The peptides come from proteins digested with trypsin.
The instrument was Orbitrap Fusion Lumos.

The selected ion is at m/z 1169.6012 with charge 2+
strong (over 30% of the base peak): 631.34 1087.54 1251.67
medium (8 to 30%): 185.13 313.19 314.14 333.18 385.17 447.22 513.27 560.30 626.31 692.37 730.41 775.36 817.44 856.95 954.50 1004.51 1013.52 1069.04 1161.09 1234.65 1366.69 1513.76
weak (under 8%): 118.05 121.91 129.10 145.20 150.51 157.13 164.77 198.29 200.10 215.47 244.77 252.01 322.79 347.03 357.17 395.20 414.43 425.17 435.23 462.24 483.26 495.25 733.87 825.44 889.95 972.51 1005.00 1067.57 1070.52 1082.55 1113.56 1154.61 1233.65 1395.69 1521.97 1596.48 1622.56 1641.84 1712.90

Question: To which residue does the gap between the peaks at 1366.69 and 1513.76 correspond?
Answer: The separation is 147.07, consistent with phenylalanine (F) at residue mass 147.07.

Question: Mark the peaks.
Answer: [(129.10, "y(1)-H2O"), (157.13, "a(2)"), (185.13, "b(2)"), (200.10, "int(AQ)"), (313.19, "b(3)"), (314.14, "int(PTD)"), (333.18, "y(3)"), (385.17, "int(PTDA)"), (395.20, "int(HSVA)"), (435.23, "int(PSIH)"), (447.22, "y(4)"), (462.24, "int(DAKF)"), (513.27, "int(PTDAK)"), (560.30, "y(5)"), (626.31, "b(6)"), (631.34, "y(6)"), (730.41, "y(7)"), (817.44, "y(8)"), (825.44, "b(8)"), (856.95, "y(16)++"), (889.95, "b(17)++"), (954.50, "y(9)"), (972.51, "b(9)"), (1004.51, "y(19)-H2O++"), (1005.00, "y(19)-NH3++"), (1013.52, "y(19)++"), (1069.04, "y(20)-NH3++"), (1070.52, "b(10)-NH3"), (1087.54, "b(10)"), (1154.61, "y(11)"), (1161.09, "parent-NH3++"), (1233.65, "y(12)-H2O"), (1234.65, "y(12)-NH3"), (1251.67, "y(12)"), (1366.69, "y(13)"), (1513.76, "y(14)"), (1641.84, "y(15)"), (1712.90, "y(16)")]

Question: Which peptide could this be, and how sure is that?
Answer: IAQPTDAKFDPSIHSVALNGEK
Confidence: 99%

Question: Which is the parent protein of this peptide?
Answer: Peptidase (D2S45_03605, A0A3R7WI95), residues 176 to 197; number of other genes with the same peptide: 3.